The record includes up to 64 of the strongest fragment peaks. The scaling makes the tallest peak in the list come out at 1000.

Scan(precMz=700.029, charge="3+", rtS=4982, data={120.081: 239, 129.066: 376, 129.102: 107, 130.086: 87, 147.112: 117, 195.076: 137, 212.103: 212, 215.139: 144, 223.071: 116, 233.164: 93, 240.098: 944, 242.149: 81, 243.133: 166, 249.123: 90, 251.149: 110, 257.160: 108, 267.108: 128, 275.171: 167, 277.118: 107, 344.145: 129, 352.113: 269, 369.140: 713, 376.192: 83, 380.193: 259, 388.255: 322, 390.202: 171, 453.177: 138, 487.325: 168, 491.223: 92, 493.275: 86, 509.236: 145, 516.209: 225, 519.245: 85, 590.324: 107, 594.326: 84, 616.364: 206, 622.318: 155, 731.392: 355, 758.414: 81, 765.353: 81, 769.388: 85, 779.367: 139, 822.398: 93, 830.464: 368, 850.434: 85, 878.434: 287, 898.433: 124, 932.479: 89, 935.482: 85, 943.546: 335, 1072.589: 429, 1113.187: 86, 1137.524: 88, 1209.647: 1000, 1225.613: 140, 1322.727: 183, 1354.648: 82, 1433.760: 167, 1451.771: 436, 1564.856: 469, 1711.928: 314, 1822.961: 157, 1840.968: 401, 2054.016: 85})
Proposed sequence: EQEFLEIHEIVDEVLQK
Certainty: confident
Other candidates: none found
Modified residues: none
Chemical formula: C94H148N22O32
Monoisotopic mass: 2097.0630 Da
Intensity explained: 74%
Protein: ATP-dependent DNA helicase PcrA (pcrA, P64318)
Residues: 469-485
Protein's organism: Staphylococcus aureus
Observed mass: 2097.065 Da
Residues whose order the peaks leave open: E1-Q2
Fragment annotation: y1 +K = 147.112, y2 +Q = 275.171, y3 +L = 388.255, y4 +V = 487.325, y5 +E = 616.364, y6 +D = 731.392, y7 +V = 830.464, y8 +I = 943.546, y9 +E = 1072.589, y10 +H = 1209.647, y11 +I = 1322.727, y12 +E = 1451.771, y13 +L = 1564.856, y14 +F = 1711.928, y15 +E = 1840.968, y1-H2O = 129.102, y1-NH3 = 130.086, y2-H2O = 257.160, y12-H2O = 1433.760, y15-H2O = 1822.961, b2-H2O = 240.098, b3-H2O = 369.140, b4-H2O = 516.209, b9-H2O = 1137.524, internal LE-CO = 215.139, internal LQ = 242.149, internal LE = 243.133, internal EF-CO = 249.123, internal IH = 251.149, internal HE = 267.108, internal EF = 277.118, internal VDE = 344.145, internal EIH = 380.193, internal EFL = 390.202, internal LEIH = 493.275, internal EIHE = 509.236, internal EFLE = 519.245, immonium F = 120.081

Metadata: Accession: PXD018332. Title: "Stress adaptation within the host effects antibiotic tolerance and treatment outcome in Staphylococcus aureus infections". Organism of origin: Staphylococcus aureus. Conditions of this sample: extract: insoluble protein fraction, trypsin digest. The proteins were cleaved with trypsin. What were the spectra measured on? Q Exactive.